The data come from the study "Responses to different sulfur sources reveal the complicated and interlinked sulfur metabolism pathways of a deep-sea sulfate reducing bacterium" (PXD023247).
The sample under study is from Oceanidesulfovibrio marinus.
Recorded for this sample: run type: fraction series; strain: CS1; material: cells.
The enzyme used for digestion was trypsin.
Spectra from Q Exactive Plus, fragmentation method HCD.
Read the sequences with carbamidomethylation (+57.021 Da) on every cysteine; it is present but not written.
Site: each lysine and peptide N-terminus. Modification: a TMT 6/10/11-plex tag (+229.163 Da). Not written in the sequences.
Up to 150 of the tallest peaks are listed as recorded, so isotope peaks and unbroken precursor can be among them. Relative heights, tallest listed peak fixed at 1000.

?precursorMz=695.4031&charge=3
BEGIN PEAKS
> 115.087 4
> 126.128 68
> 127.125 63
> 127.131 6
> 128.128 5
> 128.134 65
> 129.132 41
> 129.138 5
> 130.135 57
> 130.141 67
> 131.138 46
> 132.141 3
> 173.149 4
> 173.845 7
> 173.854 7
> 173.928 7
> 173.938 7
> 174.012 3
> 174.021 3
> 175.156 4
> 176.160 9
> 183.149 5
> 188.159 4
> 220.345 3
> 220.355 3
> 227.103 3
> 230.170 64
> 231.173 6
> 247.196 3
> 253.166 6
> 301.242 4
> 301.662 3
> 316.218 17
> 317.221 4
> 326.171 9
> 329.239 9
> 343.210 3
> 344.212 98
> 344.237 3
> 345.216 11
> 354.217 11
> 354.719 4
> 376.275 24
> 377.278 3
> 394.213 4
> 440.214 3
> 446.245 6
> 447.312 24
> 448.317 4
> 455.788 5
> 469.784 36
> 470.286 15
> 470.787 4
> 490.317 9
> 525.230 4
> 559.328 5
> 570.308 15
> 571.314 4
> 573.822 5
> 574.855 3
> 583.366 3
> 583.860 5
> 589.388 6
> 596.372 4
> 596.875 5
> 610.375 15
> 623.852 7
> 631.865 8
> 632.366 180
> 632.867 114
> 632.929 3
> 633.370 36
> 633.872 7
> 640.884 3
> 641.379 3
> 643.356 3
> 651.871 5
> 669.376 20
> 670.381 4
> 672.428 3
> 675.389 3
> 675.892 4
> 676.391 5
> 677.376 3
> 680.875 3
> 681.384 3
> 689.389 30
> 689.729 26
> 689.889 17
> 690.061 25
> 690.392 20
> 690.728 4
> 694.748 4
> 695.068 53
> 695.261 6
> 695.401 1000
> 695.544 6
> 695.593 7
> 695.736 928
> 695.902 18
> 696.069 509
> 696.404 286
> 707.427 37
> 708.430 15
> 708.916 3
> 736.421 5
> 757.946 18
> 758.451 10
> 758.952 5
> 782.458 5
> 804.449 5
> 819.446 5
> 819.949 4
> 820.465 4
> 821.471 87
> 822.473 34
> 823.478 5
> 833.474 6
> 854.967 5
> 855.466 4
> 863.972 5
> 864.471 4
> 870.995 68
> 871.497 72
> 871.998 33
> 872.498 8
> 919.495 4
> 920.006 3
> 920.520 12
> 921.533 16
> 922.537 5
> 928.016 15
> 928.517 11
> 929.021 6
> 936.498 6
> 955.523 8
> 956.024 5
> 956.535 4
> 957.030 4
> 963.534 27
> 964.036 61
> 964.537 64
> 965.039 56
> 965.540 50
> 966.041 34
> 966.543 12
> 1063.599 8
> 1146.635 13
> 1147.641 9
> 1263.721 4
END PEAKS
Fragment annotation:
376.275: y1
447.312: y2
610.375: y3
707.427: y4
354.217: y4++
821.471: y5
936.498: y6
1146.635: y8
573.822: y8++
651.871: y9++
757.946: y11++
870.995: y13++
344.212: b1
570.308: b3
669.376: b4
782.458: b5
469.784: b6++
574.855: b8++
1263.721: b9
632.366: b9++
689.389: b10++
819.446: b12++
854.967: b13++
804.449: y5-NH3
643.356: y9-NH3++
921.533: b6-NH3
623.852: b9-NH3++
680.875: b10-NH3++
316.218: a1
641.379: a4
695.401: prec+++
227.103: PE internal
326.171: PEV internal
440.214: PIDN internal
230.170: cleaved tag
126.128: reporter ion
127.125: reporter ion
127.131: reporter ion
128.128: reporter ion
128.134: reporter ion
129.132: reporter ion
129.138: reporter ion
130.135: reporter ion
130.141: reporter ion
131.138: reporter ion
132.141: reporter ion isotope
231.173: cleaved tag isotope
317.221: a1 isotope
345.216: b1 isotope
354.719: y4++ isotope
377.278: y1 isotope
448.317: y2 isotope
470.286: b6++ isotope
470.787: b6++ 2nd isotope
571.314: b3 isotope
632.867: b9++ isotope
633.370: b9++ 2nd isotope
633.872: b9++ 3rd isotope
670.381: b4 isotope
689.889: b10++ isotope
690.392: b10++ 2nd isotope
695.736: prec+++ isotope
696.069: prec+++ 2nd isotope
696.404: prec+++ 3rd isotope
708.430: y4 isotope
758.451: y11++ isotope
758.952: y11++ 2nd isotope
819.949: b12++ isotope
822.473: y5 isotope
823.478: y5 2nd isotope
855.466: b13++ isotope
871.497: y13++ isotope
871.998: y13++ 2nd isotope
872.498: y13++ 3rd isotope
922.537: b6-NH3 isotope
1147.641: y8 isotope
Best candidate: NPEVIRPIDNPYAK, near certain
Calculated mass: 2083.1832 Da
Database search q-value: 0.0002
Source protein: Dihydroxy-acid dehydratase (ilvD, A0A6P1ZKK4)
Protein positions: 358-371
Measured neutral mass: 2083.187 Da
Order taken from the database: P2-E3, P7-I8